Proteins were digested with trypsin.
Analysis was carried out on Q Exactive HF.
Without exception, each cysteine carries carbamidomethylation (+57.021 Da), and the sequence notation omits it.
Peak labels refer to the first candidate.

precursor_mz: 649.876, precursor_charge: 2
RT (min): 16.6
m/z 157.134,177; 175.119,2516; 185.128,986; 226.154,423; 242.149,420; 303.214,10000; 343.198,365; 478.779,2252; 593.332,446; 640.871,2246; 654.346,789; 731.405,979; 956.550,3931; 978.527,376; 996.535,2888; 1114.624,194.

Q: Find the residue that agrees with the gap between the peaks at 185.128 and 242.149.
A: A difference of 57.021 is observed; it matches glycine (G), residue mass 57.021.

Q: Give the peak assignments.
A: 175.12: y1 +R, 303.21: y2 +K, 731.41: y6, 956.55: y8 +PK, 478.78: y8(2+), 1114.62: y10 +GT, 593.33: y11(2+) +A, 185.13: b2 +IA, 242.15: b3 +G, 343.20: b4 +T, 996.54: b10, 978.53: b10-H2O, 157.13: a2, 640.87: p-H2O(2+), 226.15: internal PK, 654.35: internal PKAEID

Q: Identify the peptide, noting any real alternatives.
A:
- IAGTPKAEIDKR (0.99)

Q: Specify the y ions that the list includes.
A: y1, y2, y6, y8, y10 and y11.

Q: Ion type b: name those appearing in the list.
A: b2, b3, b4 and b10.

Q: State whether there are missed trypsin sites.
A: It contains 2, located after K6 and K11.

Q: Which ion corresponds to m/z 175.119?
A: Ion y1 is the peak at m/z 175.119: the last residue (R), charge 1+.